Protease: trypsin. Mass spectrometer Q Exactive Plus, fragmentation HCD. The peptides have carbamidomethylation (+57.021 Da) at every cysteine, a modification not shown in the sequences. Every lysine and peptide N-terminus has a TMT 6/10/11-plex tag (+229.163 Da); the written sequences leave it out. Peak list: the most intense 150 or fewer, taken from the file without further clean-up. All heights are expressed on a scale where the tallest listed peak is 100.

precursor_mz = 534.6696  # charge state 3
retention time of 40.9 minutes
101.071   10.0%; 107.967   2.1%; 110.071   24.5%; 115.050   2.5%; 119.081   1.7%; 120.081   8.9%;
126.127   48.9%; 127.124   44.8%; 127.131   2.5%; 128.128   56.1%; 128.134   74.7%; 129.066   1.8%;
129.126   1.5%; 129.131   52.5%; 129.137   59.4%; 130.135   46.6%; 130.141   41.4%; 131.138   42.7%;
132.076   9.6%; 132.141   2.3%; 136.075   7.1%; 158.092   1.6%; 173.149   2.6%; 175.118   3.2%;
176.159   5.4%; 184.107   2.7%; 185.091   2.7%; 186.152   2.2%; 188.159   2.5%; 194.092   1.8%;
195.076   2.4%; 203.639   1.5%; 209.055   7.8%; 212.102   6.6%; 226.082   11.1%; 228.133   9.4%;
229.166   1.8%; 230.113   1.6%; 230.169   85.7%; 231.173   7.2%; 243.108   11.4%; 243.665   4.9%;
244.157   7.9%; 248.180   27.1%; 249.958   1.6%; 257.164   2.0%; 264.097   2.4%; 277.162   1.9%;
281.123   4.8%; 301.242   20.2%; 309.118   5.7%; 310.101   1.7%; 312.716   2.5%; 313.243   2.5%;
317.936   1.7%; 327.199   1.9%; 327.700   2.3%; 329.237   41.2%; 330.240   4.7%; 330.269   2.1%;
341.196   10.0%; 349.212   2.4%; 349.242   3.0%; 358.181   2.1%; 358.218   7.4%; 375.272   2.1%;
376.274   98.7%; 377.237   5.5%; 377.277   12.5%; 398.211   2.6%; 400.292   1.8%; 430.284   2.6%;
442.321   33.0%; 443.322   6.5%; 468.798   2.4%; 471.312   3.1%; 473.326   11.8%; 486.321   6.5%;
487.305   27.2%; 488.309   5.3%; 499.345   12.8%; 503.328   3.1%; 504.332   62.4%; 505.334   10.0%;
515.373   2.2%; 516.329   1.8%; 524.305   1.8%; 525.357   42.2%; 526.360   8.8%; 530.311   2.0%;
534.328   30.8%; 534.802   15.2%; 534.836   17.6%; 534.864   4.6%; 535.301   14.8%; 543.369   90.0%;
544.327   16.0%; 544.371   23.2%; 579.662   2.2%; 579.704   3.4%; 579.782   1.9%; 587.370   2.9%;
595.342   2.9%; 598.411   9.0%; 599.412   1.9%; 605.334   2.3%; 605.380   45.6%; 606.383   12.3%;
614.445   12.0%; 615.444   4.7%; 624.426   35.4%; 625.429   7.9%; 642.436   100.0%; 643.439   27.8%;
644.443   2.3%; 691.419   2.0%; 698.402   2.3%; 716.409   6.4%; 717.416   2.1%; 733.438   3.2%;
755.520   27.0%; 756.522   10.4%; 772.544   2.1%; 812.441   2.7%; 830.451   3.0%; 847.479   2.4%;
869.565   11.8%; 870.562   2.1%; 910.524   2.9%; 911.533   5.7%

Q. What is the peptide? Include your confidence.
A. VLTVINQTQK
Confidence: high, 99%

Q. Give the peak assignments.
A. {"101.071": "Imm-Q", "126.127": "reporter ion", "127.124": "reporter ion", "127.131": "reporter ion", "128.128": "reporter ion", "128.134": "reporter ion", "129.126": "reporter ion", "129.131": "reporter ion", "129.137": "reporter ion", "130.135": "reporter ion", "130.141": "reporter ion", "131.138": "reporter ion", "132.141": "reporter ion M+1", "212.102": "int. QT-H2O", "228.133": "int. IN", "230.113": "int. QT", "230.169": "whole tag", "231.173": "whole tag M+1", "243.108": "int. NQ", "244.157": "y2-NH3(2+)", "301.242": "a1", "327.199": "int. VIN", "329.237": "b1", "330.240": "b1 M+1", "358.218": "y4-H2O(2+)", "376.274": "y1", "377.277": "y1 M+1", "442.321": "b2", "443.322": "b2 M+1", "486.321": "y2-H2O", "487.305": "y2-NH3", "488.309": "y2-NH3 M+1", "504.332": "y2", "505.334": "y2 M+1", "515.373": "a3", "525.357": "b3-H2O", "526.360": "b3-H2O M+1", "543.369": "b3", "544.371": "b3 M+1", "587.370": "y3-H2O", "605.380": "y3", "606.383": "y3 M+1", "614.445": "a4", "615.444": "a4 M+1", "624.426": "b4-H2O", "625.429": "b4-H2O M+1", "642.436": "b4", "643.439": "b4 M+1", "644.443": "b4 M+2", "716.409": "y4-NH3", "717.416": "y4-NH3 M+1", "733.438": "y4", "755.520": "b5", "756.522": "b5 M+1", "830.451": "y5-NH3", "847.479": "y5", "869.565": "b6", "870.562": "b6 M+1"}

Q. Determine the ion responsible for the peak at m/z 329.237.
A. Ion b1 is the peak at m/z 329.237: the first residue (V), charge 1+.